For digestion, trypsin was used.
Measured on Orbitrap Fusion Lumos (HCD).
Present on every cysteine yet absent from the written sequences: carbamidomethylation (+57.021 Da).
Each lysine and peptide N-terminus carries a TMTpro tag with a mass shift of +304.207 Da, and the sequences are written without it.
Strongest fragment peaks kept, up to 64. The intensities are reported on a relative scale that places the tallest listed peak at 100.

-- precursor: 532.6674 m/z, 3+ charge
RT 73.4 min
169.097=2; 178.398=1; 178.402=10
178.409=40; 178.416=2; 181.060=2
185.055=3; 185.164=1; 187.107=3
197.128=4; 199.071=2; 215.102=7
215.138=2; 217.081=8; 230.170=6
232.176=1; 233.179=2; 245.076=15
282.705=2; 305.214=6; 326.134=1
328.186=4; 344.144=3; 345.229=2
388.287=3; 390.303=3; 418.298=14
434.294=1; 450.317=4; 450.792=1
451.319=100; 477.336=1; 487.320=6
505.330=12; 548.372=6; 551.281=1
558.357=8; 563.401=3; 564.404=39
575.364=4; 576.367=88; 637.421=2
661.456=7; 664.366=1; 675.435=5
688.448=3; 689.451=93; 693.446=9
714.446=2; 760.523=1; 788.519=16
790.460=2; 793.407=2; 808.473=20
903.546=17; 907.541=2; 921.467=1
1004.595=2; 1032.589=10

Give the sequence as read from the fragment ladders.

A neutral mass of 1594.980 Da follows from the precursor at m/z 532.6674 with charge 3+.

y series, read from the C-terminus, starting from water plus a proton (19.018):
y1 451.319: +432.301 = K(+304.21)
y2 564.404: +113.085 = L/I
y3 693.446: +129.042 = E
y4 808.473: +115.027 = D
y5 907.541: +99.068 = V
Delta (MH+ - last y): 688.45 = an unread stretch

Start at 1.007 (a proton) and follow the b series from the N-terminus:
b1 418.298: +417.291 = L/I with the terminal +304.21
b2 505.330: +87.032 = S
b3 576.367: +71.037 = A
b4 689.451: +113.084 = L/I
b5 788.519: +99.068 = V
b6 903.546: +115.027 = D
b7 1032.589: +129.043 = E
MH+ minus water minus the last b ion: 545.39 = a mass that would fit K(+304.21) + L/I

Match = ISALVDELK, mass (calc.) = 1594.979 Da. The masses do not tell L from I, so that choice is not read from the ladders.

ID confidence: 0.99
Ion assignments: 187.107 = internal VD-CO | 215.102 = internal VD | 217.081 = internal DE-CO | 245.076 = internal DE | 282.705 = y2²⁺ | 305.214 = tag ion | 326.134 = internal VDE-H2O | 328.186 = internal LVD | 344.144 = internal VDE | 390.303 = a1 | 418.298 = b1 | 434.294 = y1-NH3 | 451.319 = y1 | 477.336 = a2 | 487.320 = b2-H2O | 505.330 = b2 | 548.372 = a3 | 558.357 = b3-H2O | 564.404 = y2 | 576.367 = b3 | 661.456 = a4 | 675.435 = y3-H2O | 689.451 = b4 | 693.446 = y3 | 760.523 = a5 | 788.519 = b5 | 790.460 = y4-H2O | 808.473 = y4 | 903.546 = b6 | 907.541 = y5 | 1004.595 = a7 | 1032.589 = b7